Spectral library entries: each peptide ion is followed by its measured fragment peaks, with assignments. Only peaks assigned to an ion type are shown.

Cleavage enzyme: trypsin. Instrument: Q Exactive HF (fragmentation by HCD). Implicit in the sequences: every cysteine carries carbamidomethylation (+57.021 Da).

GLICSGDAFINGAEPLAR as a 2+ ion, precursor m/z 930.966
120.081:52.93 "immonium F"; 133.043:34.16 "immonium C(cam)"; 143.117:85.50 "a2"
171.112:41.36 "b2"; 175.118:65.33 "y1"; 227.101:37.33 "internal EP"
274.120:21.90 "internal IC"; 284.195:41.04 "b3"; 420.116:27.22 "internal CSGD"
456.291:100.00 "y4"; 585.336:17.32 "y5"; 713.393:34.86 "y7"
827.434:85.35 "y8"; 940.519:64.11 "y9"; 1087.587:52.73 "y10"
1158.623:43.19 "y11"; 1273.649:18.71 "y12"; 1330.669:39.36 "y13"
1417.701:51.12 "y14"; 1577.737:30.15 "y15"
Chance of being right: 99%